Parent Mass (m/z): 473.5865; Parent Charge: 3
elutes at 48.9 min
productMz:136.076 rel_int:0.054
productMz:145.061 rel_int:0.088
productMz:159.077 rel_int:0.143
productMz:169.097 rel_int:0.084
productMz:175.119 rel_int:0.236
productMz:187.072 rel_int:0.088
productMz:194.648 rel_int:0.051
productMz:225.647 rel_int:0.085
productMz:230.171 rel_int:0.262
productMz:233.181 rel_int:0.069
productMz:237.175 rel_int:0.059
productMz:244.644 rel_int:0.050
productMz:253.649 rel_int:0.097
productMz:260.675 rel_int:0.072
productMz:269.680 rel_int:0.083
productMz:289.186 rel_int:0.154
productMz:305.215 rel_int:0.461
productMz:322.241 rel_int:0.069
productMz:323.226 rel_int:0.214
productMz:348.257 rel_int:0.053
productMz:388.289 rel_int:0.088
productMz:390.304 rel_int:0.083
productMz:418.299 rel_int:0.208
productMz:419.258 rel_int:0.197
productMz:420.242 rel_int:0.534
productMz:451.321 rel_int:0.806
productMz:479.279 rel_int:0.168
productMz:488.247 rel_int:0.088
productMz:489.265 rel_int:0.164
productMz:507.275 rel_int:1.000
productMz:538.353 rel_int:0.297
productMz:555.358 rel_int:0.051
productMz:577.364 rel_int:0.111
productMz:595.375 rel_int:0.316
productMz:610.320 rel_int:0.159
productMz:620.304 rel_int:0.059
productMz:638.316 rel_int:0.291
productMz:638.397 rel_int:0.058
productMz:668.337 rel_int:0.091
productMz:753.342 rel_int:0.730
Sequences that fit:
#1 [TMTpro]-DSMDAGSK[TMTpro]: 0.99
Modifications: a TMTpro tag on the N-terminus and a TMTpro tag on K8; Calculated monoisotopic mass: 1417.7368 Da; Precursor mass error: +0.6 ppm; Intensity explained: 72%; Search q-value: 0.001; Species: Rattus norvegicus; Residues the ladder does not order: none
Annotated peaks:
productMz:136.076 rel_int:0.054 ann:?
productMz:145.061 rel_int:0.088 ann:int. GS
productMz:159.077 rel_int:0.143 ann:int. DA-CO
productMz:169.097 rel_int:0.084 ann:?
productMz:175.119 rel_int:0.236 ann:?
productMz:187.072 rel_int:0.088 ann:int. DA
productMz:194.648 rel_int:0.051 ann:?
productMz:225.647 rel_int:0.085 ann:?
productMz:230.171 rel_int:0.262 ann:?
productMz:233.181 rel_int:0.069 ann:?
productMz:237.175 rel_int:0.059 ann:?
productMz:244.644 rel_int:0.050 ann:?
productMz:253.649 rel_int:0.097 ann:?
productMz:260.675 rel_int:0.072 ann:y2-H2O^2+
productMz:269.680 rel_int:0.083 ann:y2^2+
productMz:289.186 rel_int:0.154 ann:y3-H2O^2+
productMz:305.215 rel_int:0.461 ann:whole tag
productMz:322.241 rel_int:0.069 ann:?
productMz:323.226 rel_int:0.214 ann:?
productMz:348.257 rel_int:0.053 ann:?
productMz:388.289 rel_int:0.088 ann:?
productMz:390.304 rel_int:0.083 ann:?
productMz:418.299 rel_int:0.208 ann:?
productMz:419.258 rel_int:0.197 ann:?
productMz:420.242 rel_int:0.534 ann:b1
productMz:451.321 rel_int:0.806 ann:y1
productMz:479.279 rel_int:0.168 ann:a2
productMz:488.247 rel_int:0.088 ann:?
productMz:489.265 rel_int:0.164 ann:b2-H2O
productMz:507.275 rel_int:1.000 ann:b2
productMz:538.353 rel_int:0.297 ann:y2
productMz:555.358 rel_int:0.051 ann:?
productMz:577.364 rel_int:0.111 ann:y3-H2O
productMz:595.375 rel_int:0.316 ann:y3
productMz:610.320 rel_int:0.159 ann:a3
productMz:620.304 rel_int:0.059 ann:b3-H2O
productMz:638.316 rel_int:0.291 ann:b3
productMz:638.397 rel_int:0.058 ann:?
productMz:668.337 rel_int:0.091 ann:?
productMz:753.342 rel_int:0.730 ann:b4

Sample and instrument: The material is from Rattus norvegicus. Digestion enzyme: trypsin. Acquisition details: instrument Orbitrap Fusion, fragmentation HCD.